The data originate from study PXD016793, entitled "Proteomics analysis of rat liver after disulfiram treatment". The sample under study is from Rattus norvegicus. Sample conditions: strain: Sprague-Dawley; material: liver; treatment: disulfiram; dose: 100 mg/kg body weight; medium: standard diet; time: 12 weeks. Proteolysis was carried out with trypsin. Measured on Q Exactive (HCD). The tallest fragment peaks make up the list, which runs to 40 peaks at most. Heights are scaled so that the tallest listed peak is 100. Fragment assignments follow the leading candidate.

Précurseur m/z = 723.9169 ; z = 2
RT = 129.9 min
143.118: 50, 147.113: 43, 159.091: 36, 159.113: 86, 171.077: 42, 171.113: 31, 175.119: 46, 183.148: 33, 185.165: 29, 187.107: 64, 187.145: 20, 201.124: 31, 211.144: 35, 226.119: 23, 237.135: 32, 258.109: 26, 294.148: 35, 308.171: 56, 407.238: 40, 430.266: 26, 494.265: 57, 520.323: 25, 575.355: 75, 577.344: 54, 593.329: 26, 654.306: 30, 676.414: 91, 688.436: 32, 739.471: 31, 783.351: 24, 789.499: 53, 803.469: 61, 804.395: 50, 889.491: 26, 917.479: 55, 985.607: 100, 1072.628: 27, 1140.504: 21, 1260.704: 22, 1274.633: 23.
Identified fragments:
147.113  y1
159.113  a2
187.107  b2
575.355  y5
688.436  y6
985.607  y9
1072.628  y10
1260.704  y12
Shortlist: {"SVSTSPSILPAFLK": "90%"}
Modifications: none; Cleavages seen: 6 of 13; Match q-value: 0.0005; Precursor neutral mass: 1445.819 Da; Order not shown by the fragments: S1-V2, S3-T4, P6-I8, P10-L13